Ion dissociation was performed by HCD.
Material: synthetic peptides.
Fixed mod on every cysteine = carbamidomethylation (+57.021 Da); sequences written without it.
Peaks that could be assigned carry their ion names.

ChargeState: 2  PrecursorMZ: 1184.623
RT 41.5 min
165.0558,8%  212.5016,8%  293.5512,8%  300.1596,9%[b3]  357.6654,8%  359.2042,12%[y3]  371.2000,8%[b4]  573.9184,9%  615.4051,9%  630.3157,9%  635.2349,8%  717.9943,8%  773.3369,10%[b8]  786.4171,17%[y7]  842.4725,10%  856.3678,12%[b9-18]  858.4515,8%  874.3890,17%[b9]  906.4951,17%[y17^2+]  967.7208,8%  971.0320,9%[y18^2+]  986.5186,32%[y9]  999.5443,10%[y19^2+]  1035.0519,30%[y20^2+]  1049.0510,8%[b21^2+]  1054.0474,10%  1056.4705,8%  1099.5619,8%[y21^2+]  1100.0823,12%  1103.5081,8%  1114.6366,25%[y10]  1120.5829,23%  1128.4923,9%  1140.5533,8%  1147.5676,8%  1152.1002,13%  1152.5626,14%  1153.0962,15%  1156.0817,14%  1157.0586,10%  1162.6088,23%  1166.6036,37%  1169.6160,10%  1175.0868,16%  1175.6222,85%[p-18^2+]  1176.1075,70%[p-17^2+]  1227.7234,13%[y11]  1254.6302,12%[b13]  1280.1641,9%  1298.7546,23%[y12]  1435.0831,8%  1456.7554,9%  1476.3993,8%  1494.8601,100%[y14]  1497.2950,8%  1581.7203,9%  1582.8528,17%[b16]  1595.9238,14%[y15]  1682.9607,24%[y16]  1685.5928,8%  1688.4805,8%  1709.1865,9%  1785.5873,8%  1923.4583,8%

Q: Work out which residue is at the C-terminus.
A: It is arginine (R).

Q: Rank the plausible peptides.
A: GLEAGEESTPVALKTVNELASPR (confident, 99%)

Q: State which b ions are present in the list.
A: b3, b4, b8, b9, b13, b16 and b21.

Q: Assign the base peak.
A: m/z 1494.8601, ion y14, the last 14 residues (PVALKTVNELASPR), charge 1+.

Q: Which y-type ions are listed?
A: y3, y7, y9, y10, y11, y12, y14, y15, y16, y17, y18, y19, y20 and y21.

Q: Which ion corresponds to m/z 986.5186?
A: Identity of m/z 986.5186: y9 - the last 9 residues (TVNELASPR), charge 1+.